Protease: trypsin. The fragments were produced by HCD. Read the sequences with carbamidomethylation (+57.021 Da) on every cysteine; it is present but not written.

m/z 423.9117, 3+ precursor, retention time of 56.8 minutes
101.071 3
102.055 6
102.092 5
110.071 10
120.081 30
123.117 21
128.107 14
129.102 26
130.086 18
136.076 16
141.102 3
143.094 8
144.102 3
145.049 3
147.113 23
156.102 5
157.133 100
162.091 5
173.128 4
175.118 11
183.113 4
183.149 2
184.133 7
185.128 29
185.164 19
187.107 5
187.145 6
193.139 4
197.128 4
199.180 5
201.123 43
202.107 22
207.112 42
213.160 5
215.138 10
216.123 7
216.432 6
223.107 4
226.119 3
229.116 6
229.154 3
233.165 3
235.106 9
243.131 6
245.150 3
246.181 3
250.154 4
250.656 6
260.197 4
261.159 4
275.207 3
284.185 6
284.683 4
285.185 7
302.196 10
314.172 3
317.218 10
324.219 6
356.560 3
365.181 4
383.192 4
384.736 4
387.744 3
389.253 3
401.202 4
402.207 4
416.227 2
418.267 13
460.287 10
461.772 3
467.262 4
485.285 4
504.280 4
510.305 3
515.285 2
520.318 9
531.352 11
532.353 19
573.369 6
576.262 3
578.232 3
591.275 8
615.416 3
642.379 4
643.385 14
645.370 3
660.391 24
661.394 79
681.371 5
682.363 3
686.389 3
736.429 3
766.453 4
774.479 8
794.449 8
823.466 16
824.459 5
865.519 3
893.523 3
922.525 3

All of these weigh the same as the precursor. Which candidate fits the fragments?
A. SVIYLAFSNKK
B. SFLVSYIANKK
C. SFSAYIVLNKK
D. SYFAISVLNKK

Choice B (SFLVSYIANKK).

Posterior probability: 99%
Peak identities: {"120.081": "imm F", "129.102": "y1-18", "130.086": "y1-17", "136.076": "imm Y", "147.113": "y1", "207.112": "a2", "235.106": "b2", "275.207": "y2", "389.253": "y3", "460.287": "y4", "461.772": "y8^2", "573.369": "y5", "736.429": "y6", "823.466": "y7", "922.525": "y8"}
Probably mixed in: ALELTGLK [z=2] - b2 185.128, y2 260.197, b3 314.172, y3 317.218, y4 418.267, y5 531.352, y6 660.391